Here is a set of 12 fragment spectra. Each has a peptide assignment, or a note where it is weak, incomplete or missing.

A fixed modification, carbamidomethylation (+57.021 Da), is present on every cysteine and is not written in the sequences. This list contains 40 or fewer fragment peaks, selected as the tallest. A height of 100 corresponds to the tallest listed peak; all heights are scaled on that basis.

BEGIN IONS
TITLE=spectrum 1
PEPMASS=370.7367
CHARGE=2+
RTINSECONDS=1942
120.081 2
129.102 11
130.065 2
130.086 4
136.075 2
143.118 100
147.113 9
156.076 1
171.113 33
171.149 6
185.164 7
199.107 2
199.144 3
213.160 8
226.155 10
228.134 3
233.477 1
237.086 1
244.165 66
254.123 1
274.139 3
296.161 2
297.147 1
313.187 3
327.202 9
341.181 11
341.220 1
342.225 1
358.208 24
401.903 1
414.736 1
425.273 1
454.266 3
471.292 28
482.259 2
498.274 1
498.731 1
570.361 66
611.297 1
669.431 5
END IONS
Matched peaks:
* 147.113 = y1 +K
* 244.165 = y2 +P
* 358.208 = y3 +N
* 471.292 = y4 +L
* 570.361 = y5 +V
* 669.431 = y6 +V
* 171.113 = b2 +AV
* 129.102 = y1-H2O
* 130.086 = y1-NH3
* 226.155 = y2-H2O
* 341.181 = y3-NH3
* 454.266 = y4-NH3
* 143.118 = a2
* 171.149 = int. VV-CO
* 185.164 = int. VL-CO
* 199.144 = int. VV
* 213.160 = int. VL
* 228.134 = int. LN
* 327.202 = int. VLN
Candidate sequences:
* AVVLNPK (confidence 0.98)
Formula: C34H61N9O9
Theoretical neutral mass: 739.4592 Da
Explained intensity: 92%
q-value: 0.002
Protein's organism: Trichoplusia ni

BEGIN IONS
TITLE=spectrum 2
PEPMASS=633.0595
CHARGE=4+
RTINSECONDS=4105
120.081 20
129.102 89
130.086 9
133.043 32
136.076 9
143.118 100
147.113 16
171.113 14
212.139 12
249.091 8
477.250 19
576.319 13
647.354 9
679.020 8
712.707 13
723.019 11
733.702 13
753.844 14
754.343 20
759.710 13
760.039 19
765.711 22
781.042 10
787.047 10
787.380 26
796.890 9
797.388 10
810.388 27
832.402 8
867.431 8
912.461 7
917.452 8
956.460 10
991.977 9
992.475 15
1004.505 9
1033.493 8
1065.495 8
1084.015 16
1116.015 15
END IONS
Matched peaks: -
Candidate sequences: unassigned

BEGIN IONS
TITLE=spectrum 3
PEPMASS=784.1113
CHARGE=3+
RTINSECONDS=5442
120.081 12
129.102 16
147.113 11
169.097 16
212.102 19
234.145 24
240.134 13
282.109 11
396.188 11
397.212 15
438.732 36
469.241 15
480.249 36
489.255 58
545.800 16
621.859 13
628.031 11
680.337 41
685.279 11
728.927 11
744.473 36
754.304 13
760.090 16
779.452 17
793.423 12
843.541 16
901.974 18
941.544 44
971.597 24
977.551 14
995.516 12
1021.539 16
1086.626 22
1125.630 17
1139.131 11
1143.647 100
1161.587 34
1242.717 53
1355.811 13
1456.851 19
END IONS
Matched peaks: -
Candidate sequences: none found

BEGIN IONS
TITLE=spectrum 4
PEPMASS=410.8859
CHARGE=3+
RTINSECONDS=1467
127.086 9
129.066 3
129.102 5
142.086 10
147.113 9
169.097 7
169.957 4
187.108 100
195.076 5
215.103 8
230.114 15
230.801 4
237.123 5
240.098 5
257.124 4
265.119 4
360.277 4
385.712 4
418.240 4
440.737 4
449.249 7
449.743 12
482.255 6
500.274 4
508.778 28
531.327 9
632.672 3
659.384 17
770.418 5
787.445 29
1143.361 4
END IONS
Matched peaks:
* 147.113 = y1 +K
* 418.240 = y3 +RD
* 531.327 = y4 +L
* 659.384 = y5 +Q
* 787.445 = y6 +Q
* 508.778 = y8++ +TQ
* 215.103 = b2 +DV
* 129.102 = y1-H2O
* 770.418 = y6-NH3
* 385.712 = y6-NH3++
* 449.249 = y7-H2O++
* 449.743 = y7-NH3++
* 187.108 = a2
* 230.114 = int. TQ
* 257.124 = int. QQ
Candidate sequences:
* DVTQQQLRDK (confidence 0.98)
Formula: C50H87N17O19
Theoretical neutral mass: 1229.6364 Da
Explained intensity: 76%
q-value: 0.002
Protein's organism: Trichoplusia ni

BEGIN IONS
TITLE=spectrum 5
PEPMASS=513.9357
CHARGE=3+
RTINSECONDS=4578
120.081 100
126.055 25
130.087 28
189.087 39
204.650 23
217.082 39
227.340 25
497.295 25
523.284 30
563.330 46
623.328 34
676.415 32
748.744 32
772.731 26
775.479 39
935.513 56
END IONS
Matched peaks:
* 563.330 = y4
* 676.415 = y5 +L
* 775.479 = y6 +V
* 935.513 = y7 +C
* 217.082 = b2 +SE
* 130.087 = y1-NH3
* 189.087 = a2
* 120.081 = Imm-F
Candidate sequences:
* SEIFQCVLPRYK (confidence 0.90)
Formula: C70H110N18O19S
Theoretical neutral mass: 1538.7915 Da
Explained intensity: 63%
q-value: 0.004
Protein's organism: Trichoplusia ni

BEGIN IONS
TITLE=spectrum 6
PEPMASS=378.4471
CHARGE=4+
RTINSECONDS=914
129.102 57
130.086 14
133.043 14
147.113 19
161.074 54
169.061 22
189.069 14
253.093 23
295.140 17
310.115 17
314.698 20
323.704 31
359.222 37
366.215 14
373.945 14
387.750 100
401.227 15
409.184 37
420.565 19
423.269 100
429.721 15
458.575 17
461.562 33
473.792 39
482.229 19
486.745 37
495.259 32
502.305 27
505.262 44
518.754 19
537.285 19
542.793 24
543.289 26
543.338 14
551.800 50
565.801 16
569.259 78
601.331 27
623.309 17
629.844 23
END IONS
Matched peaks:
* 147.113 = y1 +K
* 495.259 = y8++
* 551.800 = y9++ +I
* 601.331 = y10++ +V
* 401.227 = y10+++
* 629.844 = y11++ +G
* 458.575 = y12+++ +D
* 253.093 = b2 +HD
* 310.115 = b3 +G
* 409.184 = b4 +V
* 129.102 = y1-H2O
* 130.086 = y1-NH3
* 429.721 = y7-NH3++
* 486.745 = y8-NH3++
* 543.289 = y9-NH3++
* 373.945 = precursor-H2O++++
* 133.043 = Imm-C(cam)
Candidate sequences:
* HDGVINARRNACK (confidence 0.95)
Formula: C60H103N25O19S
Theoretical neutral mass: 1509.7583 Da
Explained intensity: 36%
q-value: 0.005
Protein's organism: Trichoplusia ni

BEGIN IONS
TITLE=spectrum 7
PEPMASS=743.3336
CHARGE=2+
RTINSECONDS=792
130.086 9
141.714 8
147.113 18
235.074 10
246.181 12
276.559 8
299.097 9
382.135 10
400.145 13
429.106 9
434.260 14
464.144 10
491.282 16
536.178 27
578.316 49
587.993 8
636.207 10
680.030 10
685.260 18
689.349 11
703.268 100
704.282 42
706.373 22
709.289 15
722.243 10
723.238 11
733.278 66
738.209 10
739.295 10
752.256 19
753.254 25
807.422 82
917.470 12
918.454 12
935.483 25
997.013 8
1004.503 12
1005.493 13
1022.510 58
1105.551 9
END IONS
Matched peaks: -
Candidate sequences: no confident match

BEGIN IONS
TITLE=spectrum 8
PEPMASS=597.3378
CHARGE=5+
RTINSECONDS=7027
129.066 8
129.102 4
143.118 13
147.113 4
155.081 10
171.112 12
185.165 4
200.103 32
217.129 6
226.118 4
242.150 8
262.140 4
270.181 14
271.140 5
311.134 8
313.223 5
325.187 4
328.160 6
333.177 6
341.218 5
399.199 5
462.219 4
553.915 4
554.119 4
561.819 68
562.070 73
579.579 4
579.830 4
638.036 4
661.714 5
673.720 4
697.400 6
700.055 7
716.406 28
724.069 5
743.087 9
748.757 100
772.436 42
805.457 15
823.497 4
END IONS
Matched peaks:
* 147.113 = y1 +K
* 262.140 = y2 +D
* 333.177 = y3 +A
* 462.219 = y4 +E
* 673.720 = y20+++
* 697.400 = y21+++ +A
* 716.406 = y22+++ +G
* 748.757 = y23+++ +P
* 772.436 = y24+++ +A
* 805.457 = y25+++ +V
* 129.066 = b2 +GA
* 200.103 = b3 +A
* 328.160 = b4 +Q
* 399.199 = b5 +A
* 129.102 = y1-H2O
* 311.134 = b4-NH3
* 143.118 = int. GL-CO
* 155.081 = int. PG
* 171.112 = int. GL
* 226.118 = int. APG
* 242.150 = int. AGL
* 270.181 = int. GLV
* 271.140 = int. AAQ
* 325.187 = int. VAPG
* 341.218 = int. AGLV
Candidate sequences:
* GAAQAGLVAPGAAAAVRAAVVRVAATLHEADK (confidence 0.90)
Formula: C129H220N42O39
Theoretical neutral mass: 2981.6523 Da
Explained intensity: 63%
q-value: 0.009

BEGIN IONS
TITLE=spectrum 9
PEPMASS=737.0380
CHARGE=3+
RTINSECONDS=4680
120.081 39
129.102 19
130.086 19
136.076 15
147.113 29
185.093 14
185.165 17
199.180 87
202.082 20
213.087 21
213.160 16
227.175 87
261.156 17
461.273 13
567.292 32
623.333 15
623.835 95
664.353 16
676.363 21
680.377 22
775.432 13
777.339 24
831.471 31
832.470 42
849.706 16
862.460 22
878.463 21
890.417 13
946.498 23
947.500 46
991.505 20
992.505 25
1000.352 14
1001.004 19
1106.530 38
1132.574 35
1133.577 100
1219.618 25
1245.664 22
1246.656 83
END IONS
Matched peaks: -
Candidate sequences: no peptide assigned

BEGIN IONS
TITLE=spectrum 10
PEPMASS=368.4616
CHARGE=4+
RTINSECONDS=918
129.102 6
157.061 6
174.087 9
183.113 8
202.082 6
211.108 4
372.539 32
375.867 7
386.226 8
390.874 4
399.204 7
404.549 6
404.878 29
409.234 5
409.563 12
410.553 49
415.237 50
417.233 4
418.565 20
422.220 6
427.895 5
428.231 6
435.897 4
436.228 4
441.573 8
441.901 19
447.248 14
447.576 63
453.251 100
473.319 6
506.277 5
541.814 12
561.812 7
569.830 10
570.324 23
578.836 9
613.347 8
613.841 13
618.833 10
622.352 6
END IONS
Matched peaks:
* 473.319 = y4
* 578.836 = y11++
* 386.226 = y11+++
* 622.352 = y12++ +S
* 415.237 = y12+++
* 453.251 = y13+++ +N
* 404.549 = b12+++
* 129.102 = y1-H2O
* 541.814 = y10-NH3++
* 569.830 = y11-H2O++
* 570.324 = y11-NH3++
* 613.347 = y12-H2O++
* 613.841 = y12-NH3++
* 211.108 = b2-NH3
* 174.087 = int. NS-CO
* 202.082 = int. NS
Candidate sequences:
* INSGGAARRDGRLK (confidence 0.70)

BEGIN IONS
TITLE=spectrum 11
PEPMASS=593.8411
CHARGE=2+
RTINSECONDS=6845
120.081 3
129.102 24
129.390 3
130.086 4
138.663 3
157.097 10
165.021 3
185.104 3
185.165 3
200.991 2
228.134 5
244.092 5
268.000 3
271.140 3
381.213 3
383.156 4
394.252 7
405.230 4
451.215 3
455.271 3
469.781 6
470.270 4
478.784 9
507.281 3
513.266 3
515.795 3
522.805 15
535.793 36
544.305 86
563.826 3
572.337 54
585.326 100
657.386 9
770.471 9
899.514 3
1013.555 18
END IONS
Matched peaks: -
Candidate sequences: not identified

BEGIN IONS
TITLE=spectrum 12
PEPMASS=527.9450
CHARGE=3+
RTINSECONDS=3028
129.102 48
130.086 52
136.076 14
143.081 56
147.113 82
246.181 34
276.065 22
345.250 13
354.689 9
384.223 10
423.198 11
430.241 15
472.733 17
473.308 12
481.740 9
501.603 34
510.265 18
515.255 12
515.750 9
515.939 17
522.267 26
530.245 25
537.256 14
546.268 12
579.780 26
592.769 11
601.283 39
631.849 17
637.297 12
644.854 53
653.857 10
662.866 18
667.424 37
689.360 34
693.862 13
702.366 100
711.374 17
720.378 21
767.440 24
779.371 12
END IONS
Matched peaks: -
Candidate sequences: none found

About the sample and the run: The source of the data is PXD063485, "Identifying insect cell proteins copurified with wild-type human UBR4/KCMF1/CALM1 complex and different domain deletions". Source species: Trichoplusia ni. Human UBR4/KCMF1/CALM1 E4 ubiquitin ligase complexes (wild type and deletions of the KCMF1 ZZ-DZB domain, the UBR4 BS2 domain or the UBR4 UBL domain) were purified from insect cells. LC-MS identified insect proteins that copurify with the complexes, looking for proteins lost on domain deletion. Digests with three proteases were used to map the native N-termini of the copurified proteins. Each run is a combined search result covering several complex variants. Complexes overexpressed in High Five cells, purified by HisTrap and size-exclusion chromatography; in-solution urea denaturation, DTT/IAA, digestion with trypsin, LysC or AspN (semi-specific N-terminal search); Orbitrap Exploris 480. Conditions of this sample: strain: High Five cells; material: purified recombinant human UBR4/KCMF1/CALM1 complex with copurified insect proteins; extract: HisTrap affinity and size-exclusion purification. The protease used was trypsin. Spectra were recorded on Orbitrap Exploris 480 using HCD fragmentation.